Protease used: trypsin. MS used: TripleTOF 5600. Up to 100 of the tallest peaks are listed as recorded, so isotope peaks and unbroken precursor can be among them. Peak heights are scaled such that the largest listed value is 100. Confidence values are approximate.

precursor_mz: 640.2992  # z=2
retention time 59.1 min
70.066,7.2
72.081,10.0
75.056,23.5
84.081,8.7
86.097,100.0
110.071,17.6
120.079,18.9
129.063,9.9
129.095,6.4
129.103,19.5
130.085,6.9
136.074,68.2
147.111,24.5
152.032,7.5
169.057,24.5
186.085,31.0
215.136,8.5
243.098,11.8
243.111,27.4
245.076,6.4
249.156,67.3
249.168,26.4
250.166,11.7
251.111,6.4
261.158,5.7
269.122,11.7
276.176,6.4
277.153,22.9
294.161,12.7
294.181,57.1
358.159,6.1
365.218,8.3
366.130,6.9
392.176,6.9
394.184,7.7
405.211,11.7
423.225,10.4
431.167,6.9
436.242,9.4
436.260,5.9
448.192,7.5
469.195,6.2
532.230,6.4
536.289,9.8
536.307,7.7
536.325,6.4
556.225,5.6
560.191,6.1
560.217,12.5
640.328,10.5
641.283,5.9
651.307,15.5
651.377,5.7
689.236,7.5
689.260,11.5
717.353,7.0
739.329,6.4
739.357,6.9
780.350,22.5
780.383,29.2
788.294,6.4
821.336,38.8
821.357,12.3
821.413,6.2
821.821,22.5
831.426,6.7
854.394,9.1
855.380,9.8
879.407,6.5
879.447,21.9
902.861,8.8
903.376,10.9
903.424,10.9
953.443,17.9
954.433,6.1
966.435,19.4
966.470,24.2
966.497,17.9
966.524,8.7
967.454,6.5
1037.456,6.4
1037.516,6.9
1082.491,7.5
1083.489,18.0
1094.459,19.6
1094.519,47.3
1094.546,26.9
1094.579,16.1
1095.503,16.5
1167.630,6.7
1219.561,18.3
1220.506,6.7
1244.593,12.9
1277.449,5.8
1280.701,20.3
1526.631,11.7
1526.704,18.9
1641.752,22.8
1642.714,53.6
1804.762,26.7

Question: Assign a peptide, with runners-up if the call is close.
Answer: GQGASVEDIEFK
ID confidence: 99%
Competing matches: n/a

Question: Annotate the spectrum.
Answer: 72.081: imm. V | 84.081: imm. K-NH3 | 86.097: imm. L/I | 120.079: imm. F | 129.103: y1-H2O | 130.085: y1-NH3 | 147.111: y1 | 169.057: b2-NH3 | 186.085: b2 | 243.111: b3 | 276.176: y2-H2O | 277.153: y2-NH3 | 294.181: y2 | 358.159: int. EDI | 405.211: y3-H2O | 423.225: y3 | 536.307: y4 | 780.383: y6 | 879.447: y7 | 966.470: y8 | 1037.516: y9 | 1094.546: y10
Another precursor seems to contribute: LYDGSYHEVDSSEAAFK [z=3] - 365.218: y3 | 392.176: b3 | 436.260: y4 | 739.357: y7 | 854.394: y8 | 1082.491: y10 | 1219.561: y11 | 1804.762: y16